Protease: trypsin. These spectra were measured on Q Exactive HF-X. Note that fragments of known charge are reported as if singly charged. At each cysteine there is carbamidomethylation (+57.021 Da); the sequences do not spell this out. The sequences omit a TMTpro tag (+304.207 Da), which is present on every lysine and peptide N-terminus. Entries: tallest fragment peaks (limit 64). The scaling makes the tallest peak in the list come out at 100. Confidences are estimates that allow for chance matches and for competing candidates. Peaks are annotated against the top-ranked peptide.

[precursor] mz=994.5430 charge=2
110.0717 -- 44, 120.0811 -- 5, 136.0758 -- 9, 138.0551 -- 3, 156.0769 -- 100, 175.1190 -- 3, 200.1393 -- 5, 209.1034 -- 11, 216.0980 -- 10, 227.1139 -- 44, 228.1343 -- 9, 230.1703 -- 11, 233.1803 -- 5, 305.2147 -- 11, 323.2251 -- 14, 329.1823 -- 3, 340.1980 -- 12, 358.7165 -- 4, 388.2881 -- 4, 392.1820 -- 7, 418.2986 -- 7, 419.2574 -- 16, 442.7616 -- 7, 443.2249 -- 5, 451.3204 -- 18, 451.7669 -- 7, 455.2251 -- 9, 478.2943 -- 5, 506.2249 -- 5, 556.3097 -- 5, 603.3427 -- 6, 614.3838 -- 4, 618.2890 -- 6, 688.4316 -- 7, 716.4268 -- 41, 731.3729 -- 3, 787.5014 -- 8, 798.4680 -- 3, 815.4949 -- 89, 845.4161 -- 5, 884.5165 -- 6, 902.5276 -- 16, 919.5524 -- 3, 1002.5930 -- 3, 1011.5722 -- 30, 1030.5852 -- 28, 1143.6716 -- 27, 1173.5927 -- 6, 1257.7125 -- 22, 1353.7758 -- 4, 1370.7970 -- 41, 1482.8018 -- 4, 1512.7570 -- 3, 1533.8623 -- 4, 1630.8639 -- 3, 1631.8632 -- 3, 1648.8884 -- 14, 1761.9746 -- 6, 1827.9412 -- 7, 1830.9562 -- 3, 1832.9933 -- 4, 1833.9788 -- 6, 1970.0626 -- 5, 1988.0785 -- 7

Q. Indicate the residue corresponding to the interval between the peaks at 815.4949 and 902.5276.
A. gap=87.0327; residue=serine (S); residue mass=87.0320

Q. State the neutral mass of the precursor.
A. 1987.071 Da, i.e. (m/z − 1.00728) × 2.

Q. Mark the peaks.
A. y1 +H at 156.0769; y2 +A at 227.1139; y3 +I at 340.1980; y4 +D at 455.2251; y5 +Y at 618.2890; y6 +L at 731.3729; y7 +N at 845.4161; y10 +SQL at 1173.5927; y13 +PLV at 1482.8018; b1 +N at 419.2574; b3 +SP at 603.3427; b4 +L at 716.4268; b5 +V at 815.4949; b6 +S at 902.5276; b7 +Q at 1030.5852; b8 +L at 1143.6716; b9 +N at 1257.7125; b10 +L at 1370.7970; b11 +Y at 1533.8623; b12 +D at 1648.8884; b13 +I at 1761.9746; b14 +A at 1832.9933; y2-H2O at 209.1034; b5-NH3 at 798.4680; b6-H2O at 884.5165; b10-NH3 at 1353.7758; b12-H2O at 1630.8639; b12-NH3 at 1631.8632; a2 at 478.2943; a4 at 688.4316; a5 at 787.5014; a7 at 1002.5930; precursor at 1988.0785; internal LN-CO at 200.1393; internal SQ at 216.0980; internal LN at 228.1343; internal SQL at 329.1823; internal LYD at 392.1820; internal SQLN at 443.2249; internal NLYD at 506.2249; Imm-H at 110.0717; Imm-Y at 136.0758; tag ion at 305.2147

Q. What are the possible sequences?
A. NSPLVSQLNLYDIAH (99%)